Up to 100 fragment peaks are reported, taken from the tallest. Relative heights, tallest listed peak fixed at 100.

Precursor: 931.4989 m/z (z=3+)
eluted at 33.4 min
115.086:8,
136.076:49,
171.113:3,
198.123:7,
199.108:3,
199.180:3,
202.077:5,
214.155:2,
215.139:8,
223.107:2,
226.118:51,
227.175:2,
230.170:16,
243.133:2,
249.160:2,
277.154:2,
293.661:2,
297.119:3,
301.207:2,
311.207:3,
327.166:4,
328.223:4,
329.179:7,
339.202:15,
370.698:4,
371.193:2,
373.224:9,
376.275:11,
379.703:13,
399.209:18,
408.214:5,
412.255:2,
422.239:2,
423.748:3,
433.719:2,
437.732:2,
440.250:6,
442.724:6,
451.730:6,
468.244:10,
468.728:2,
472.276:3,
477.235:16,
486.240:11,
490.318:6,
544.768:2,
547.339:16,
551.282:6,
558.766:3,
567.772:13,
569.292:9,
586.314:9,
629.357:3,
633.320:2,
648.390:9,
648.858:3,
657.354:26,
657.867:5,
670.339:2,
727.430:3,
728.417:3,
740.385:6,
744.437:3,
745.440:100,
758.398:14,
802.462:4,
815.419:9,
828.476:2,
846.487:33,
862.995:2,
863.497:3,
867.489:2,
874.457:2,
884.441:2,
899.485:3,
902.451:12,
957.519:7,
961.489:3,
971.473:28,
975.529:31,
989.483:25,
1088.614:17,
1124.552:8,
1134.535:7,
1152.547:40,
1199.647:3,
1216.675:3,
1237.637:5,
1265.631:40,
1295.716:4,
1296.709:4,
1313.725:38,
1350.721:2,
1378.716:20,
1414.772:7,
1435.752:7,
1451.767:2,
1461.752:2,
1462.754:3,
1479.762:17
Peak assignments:
376.275: y1 +K(+229.16)
490.318: y2 +N
547.339: y3 +G
648.390: y4 +T
745.440: y5 +P
373.224: y5^2
846.487: y6 +T
423.748: y6^2
975.529: y7 +E
1088.614: y8 +I
1216.675: y9 +Q
1313.725: y10 +P
1414.772: y11 +T
301.207: b1 +(+229.16)-A
472.276: b3 +GN
586.314: b4 +N
657.354: b5 +A
758.398: b6 +T
815.419: b7 +G
902.451: b8 +S
989.483: b9 +S
1152.547: b10 +Y
1265.631: b11 +L
1378.716: b12 +I
1479.762: b13 +T
727.430: y5-H2O
728.417: y5-NH3
828.476: y6-H2O
957.519: y7-H2O
1199.647: y9-NH3
1295.716: y10-H2O
1296.709: y10-NH3
648.858: y10-NH3^2
1237.637: y22-H2O^2
569.292: b4-NH3
740.385: b6-H2O
884.441: b8-H2O
971.473: b9-H2O
1134.535: b10-H2O
1461.752: b13-H2O
629.357: a5
874.457: a8
961.489: a9
1124.552: a10
1350.721: a12
1451.767: a13
171.113: int TP-CO
198.123: int PQ-CO
199.108: int TP
199.180: int LI-CO
215.139: int IT
226.118: int PQ
227.175: int LI
243.133: int IE
249.160: int YL-CO
277.154: int YL
327.166: int TPQ
328.223: int LIT
339.202: int PQI
371.193: int QIE
440.250: int ITPQ
468.244: int PQIE
136.076: Y immonium
230.170: whole tag
1462.754: b13-H2O+i
Match: (+229.16)-AGNNATGSSYLITPQIETPTGNK(+229.16) (0.99)
PTMs: a TMT 6/10/11-plex tag on the N-terminus and a TMT 6/10/11-plex tag on K23
Elemental formula: C115[13C]8H200N30[15N]2O41
Theoretical neutral mass: 2791.4758 Da
Precursor error: -0.3 ppm
Explained intensity: 82%
Backbone bonds with an ion: 21 of 22
Protein: T9SS type A sorting domain-containing protein (EU348_08875, A0A411DLN2)
Location: 75-97
Measured neutral mass: 2791.475 Da
Peptide ends: one end was not made by the enzyme
Residues whose order the peaks leave open: G2-N3

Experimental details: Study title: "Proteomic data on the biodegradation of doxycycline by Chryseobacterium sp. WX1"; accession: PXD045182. Sample from Chryseobacterium sp. P567. Conditions of this sample: strain: WX1; material: cells; time: 24 h; medium: doxycycline degradation medium. Digestion of the proteins employed trypsin. The instrument in this experiment was Orbitrap Exploris 480; ions were fragmented by HCD.